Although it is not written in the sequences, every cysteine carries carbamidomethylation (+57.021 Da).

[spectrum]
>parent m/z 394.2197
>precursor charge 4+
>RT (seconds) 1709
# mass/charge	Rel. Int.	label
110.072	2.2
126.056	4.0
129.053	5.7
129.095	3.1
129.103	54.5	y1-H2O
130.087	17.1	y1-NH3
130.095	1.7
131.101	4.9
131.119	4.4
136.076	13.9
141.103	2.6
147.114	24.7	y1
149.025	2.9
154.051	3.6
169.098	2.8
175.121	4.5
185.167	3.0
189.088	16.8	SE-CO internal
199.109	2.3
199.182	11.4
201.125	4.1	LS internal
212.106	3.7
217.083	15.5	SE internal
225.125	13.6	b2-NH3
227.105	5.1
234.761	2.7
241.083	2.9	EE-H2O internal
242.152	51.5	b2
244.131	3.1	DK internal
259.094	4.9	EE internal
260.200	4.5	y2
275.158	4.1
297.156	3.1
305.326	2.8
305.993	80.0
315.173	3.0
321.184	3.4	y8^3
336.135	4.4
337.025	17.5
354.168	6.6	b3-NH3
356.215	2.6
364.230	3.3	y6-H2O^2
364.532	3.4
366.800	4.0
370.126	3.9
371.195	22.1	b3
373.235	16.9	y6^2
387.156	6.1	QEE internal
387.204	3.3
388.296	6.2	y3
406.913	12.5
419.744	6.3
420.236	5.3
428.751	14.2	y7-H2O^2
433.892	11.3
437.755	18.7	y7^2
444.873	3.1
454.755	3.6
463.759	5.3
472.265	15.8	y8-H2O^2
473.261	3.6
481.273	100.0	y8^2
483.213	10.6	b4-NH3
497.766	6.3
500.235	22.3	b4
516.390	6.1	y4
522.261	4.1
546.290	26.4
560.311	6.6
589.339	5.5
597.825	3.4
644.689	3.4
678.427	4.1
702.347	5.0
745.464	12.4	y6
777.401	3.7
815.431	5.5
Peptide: LQEELSENDKKIK, very strong
Mods: none
Molecular formula: C67H116N18O25
Monoisotopic mass: 1572.8359 Da
Bond coverage: 10 of 12
Neutral mass: 1572.850 Da
Order taken from the database: L1-Q2, N8-D9

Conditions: Taxon: Homo sapiens. The peptides come from proteins digested with trypsin. Fragmentation method: HCD.